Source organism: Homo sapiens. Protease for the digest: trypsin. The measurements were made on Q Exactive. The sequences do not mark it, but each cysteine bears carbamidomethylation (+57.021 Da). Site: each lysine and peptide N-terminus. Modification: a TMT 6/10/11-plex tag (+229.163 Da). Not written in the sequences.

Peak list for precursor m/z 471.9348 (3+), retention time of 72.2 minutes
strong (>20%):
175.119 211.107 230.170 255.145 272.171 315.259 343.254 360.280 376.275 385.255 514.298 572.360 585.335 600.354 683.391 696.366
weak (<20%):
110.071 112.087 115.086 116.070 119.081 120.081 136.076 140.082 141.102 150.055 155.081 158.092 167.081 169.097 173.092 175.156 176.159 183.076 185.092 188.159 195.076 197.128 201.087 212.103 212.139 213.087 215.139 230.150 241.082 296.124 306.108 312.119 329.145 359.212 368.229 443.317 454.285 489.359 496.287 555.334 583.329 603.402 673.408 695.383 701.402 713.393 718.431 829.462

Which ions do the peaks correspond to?
175.119 -> y1 +R | 272.171 -> y2 +P | 385.255 -> y3 +L | 514.298 -> y4 +E | 585.335 -> y5 +A | 713.393 -> y6 +Q | 343.254 -> b1 +I | 600.354 -> b3 +QE | 701.402 -> b4 +T | 829.462 -> b5 +Q | 158.092 -> y1-17 | 255.145 -> y2-17 | 368.229 -> y3-17 | 496.287 -> y4-18 | 695.383 -> y6-18 | 696.366 -> y6-17 | 454.285 -> b2-17 | 583.329 -> b3-17 | 683.391 -> b4-18 | 315.259 -> a1 | 443.317 -> a2 | 572.360 -> a3 | 673.408 -> a4 | 173.092 -> int AE-28 | 183.076 -> int AE-18 | 201.087 -> int AE | 329.145 -> int QAE | 112.087 -> imm. R-17 | 230.170 -> tag ion

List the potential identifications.
IQETQAELPR
P(correct): 99%

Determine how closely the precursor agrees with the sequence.
The calculated m/z equals 471.9348; accordingly, the error equals 0.0 ppm.

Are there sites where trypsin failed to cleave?
Missed cleavages: none.